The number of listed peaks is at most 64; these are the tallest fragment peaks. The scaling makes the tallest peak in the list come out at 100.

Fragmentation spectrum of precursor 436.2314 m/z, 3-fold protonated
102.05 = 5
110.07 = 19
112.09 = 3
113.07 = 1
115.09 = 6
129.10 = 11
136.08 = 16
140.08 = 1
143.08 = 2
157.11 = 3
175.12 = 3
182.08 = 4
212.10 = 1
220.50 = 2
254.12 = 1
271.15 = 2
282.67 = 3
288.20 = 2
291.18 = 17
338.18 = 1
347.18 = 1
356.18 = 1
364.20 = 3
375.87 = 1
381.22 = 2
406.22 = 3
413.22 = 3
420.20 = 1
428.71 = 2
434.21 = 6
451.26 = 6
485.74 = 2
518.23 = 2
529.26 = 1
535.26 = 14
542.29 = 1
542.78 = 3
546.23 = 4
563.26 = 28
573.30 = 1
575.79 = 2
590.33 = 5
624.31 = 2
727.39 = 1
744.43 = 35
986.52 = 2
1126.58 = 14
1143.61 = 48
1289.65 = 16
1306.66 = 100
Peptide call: RNYEHRLRY 99%
Chemical formula: C57H87N21O15 | Precursor error: +2.5 ppm | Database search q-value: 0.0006 | Species: Homo sapiens
Assignments:
102.05 → imm. E
110.07 → imm. H
112.09 → imm. R-NH3
136.08 → imm. Y
182.08 → y1
254.12 → b2-NH3
271.15 → b2
338.18 → y2
364.20 → y5-NH3^2
406.22 → a3
420.20 → b6-NH3^2
428.71 → b6^2
434.21 → b3
451.26 → y3
535.26 → a4
546.23 → b4-NH3
563.26 → b4
575.79 → y8^2
590.33 → y4-NH3
744.43 → y5
1306.66 → precursor

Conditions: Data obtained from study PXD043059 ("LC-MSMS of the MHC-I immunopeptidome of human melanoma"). Derived from Homo sapiens. Measurement was carried out with no protease digestion. Measured on orbitrap.